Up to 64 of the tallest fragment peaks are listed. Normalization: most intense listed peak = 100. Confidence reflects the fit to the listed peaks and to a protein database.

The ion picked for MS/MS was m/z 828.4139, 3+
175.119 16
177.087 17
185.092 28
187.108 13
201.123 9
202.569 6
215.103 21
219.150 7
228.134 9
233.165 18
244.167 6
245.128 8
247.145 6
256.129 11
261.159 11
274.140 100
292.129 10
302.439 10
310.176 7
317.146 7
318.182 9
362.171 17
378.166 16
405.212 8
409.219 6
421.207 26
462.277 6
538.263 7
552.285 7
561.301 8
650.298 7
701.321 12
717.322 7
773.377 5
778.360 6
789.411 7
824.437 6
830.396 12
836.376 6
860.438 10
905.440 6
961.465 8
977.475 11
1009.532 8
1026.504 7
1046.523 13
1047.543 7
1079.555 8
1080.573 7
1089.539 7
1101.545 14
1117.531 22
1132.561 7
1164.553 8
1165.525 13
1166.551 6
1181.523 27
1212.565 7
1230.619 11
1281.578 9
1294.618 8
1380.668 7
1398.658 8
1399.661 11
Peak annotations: 177.087 is y2 +SA; 274.140 is y3 +P; 421.207 is y4 +F; 462.277 is b4; 1026.504 is b9; 1212.565 is b11 +AD; 650.298 is b12++ +S; 1398.658 is b13 +V; 773.377 is b14++ +F; 256.129 is y3-H2O; 1281.578 is b12-H2O; 1380.668 is b13-H2O; 836.376 is b16-H2O++; 292.129 is internal FSG; 318.182 is internal GFL; 405.212 is internal IYQ; 1399.661 is b13 iso1
Candidate: [+26.0157]-KGHIYQGSEADSVFSGFLIFPSA [doubtful, 30%]; another sequence or form [leaning, 70%]

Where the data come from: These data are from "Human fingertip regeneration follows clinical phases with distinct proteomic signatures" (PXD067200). The sample comes from Homo sapiens. The sample was digested using trypsin. Run on Q Exactive HF.